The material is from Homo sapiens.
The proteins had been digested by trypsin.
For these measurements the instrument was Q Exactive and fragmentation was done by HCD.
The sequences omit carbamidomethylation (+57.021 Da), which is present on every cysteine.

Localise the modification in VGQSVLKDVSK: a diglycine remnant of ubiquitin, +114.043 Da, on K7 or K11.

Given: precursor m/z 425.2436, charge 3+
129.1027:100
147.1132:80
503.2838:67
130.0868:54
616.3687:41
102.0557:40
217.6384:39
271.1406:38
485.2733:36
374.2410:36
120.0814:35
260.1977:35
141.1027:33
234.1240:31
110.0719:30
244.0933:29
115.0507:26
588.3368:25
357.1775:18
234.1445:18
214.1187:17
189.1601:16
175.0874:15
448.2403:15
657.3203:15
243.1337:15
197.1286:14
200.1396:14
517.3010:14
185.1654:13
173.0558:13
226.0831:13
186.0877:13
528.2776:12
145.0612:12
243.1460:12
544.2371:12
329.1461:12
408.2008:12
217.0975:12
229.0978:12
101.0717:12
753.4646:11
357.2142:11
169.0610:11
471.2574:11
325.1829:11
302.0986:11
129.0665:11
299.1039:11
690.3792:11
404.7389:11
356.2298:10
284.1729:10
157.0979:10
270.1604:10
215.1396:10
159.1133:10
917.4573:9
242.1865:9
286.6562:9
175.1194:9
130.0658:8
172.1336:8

The peptide is VGQSVLK[GG]DVSK, with the modification on K7. The ions y1 at 147.1132, y2 at 234.1445 and y4 at 448.2403 fit K7 and not K11.

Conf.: 99%
Assignments:
- y1, 147.1132
- y2, 234.1445
- y4, 448.2403
- y5, 690.3792
- b2, 157.0979
- b5, 471.2574
- y1-NH3, 130.0868
- b7-H2O++, 404.7389
- a2, 129.1027
- imm(Q), 101.0717